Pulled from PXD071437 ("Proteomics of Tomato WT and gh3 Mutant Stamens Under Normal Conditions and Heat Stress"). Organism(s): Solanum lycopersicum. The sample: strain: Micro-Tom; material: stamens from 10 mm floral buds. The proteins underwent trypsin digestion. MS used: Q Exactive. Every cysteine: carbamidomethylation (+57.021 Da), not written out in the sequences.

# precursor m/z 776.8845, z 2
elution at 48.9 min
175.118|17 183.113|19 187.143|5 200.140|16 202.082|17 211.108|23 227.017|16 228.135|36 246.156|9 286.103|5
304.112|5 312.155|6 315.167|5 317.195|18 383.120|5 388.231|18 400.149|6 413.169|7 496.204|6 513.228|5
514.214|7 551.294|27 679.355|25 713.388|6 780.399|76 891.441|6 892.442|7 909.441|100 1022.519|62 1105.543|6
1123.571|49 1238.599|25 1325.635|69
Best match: LNSDTLETQYAAAR
Confidence: near certain
Next best: nothing close
PTMs: none
Chemical formula: C65H105N19O25
Theoretical neutral mass: 1551.7529 Da
Share of listed intensity explained: 90%
Bonds covered: 12 of 13
Source protein: Proline iminopeptidase (LOC101246987, A0A3Q7JM86)
Organism: Solanum lycopersicum
Measured neutral mass: 1551.754 Da
Residues whose order the peaks leave open: L1-N2
Annotated peaks:
| m/z | ion |
|---|---|
| 175.118 | y1 |
| 200.140 | a2 |
| 202.082 | int(NS) |
| 211.108 | b2-NH3 |
| 228.135 | b2 |
| 246.156 | y2 |
| 286.103 | int(SDT-H2O) |
| 304.112 | int(SDT) |
| 315.167 | b3 |
| 317.195 | y3 |
| 388.231 | y4 |
| 413.169 | b4-NH3 |
| 513.228 | b5-H2O |
| 514.214 | b5-NH3 |
| 551.294 | y5 |
| 679.355 | y6 |
| 780.399 | y7 |
| 891.441 | y8-H2O |
| 892.442 | y8-H2O isotope |
| 909.441 | y8 |
| 1022.519 | y9 |
| 1123.571 | y10 |
| 1238.599 | y11 |
| 1325.635 | y12 |